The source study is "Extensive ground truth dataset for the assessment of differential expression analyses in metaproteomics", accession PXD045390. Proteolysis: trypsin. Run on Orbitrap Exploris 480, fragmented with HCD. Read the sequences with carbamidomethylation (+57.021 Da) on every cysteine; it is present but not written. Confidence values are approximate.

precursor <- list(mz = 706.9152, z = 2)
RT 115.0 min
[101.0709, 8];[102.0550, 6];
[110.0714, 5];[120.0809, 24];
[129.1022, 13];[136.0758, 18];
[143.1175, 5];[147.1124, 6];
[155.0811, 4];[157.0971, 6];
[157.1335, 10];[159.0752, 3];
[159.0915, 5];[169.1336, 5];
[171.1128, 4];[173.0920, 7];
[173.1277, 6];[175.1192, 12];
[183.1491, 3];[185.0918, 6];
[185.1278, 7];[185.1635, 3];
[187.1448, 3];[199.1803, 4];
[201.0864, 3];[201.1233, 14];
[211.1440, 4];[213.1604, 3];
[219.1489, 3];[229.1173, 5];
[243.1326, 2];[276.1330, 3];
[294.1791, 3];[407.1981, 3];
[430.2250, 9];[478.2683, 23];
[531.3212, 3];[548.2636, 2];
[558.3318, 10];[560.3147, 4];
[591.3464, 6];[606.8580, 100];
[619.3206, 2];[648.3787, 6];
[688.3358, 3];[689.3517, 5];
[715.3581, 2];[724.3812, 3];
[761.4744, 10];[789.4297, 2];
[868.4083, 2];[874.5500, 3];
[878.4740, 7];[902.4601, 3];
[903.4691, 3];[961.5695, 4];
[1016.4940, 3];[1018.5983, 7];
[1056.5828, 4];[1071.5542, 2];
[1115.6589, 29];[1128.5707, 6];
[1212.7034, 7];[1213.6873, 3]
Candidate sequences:
* ISPPGSIIFVNLR (prob. 0.99)
Modifications: none
Monoisotopic mass: 1411.8187 Da
Cleavages seen: 8 of 12
Precursor neutral mass: 1411.816 Da
Order not fixed by the main ion series: I1-S2, F9-L12
What each peak is: y11^2 = 606.8580, y10 = 1115.6589, imm(F) = 120.0809, b2 = 201.1233, y1 = 175.1192, y10^2 = 558.3318, y6 = 761.4744, y11 = 1212.7034, y9 = 1018.5983, y5 = 648.3787, SP internal = 185.0918, SP-CO internal = 157.0971, a2 = 173.1277, PG internal = 155.0811, y8 = 961.5695, y7 = 874.5500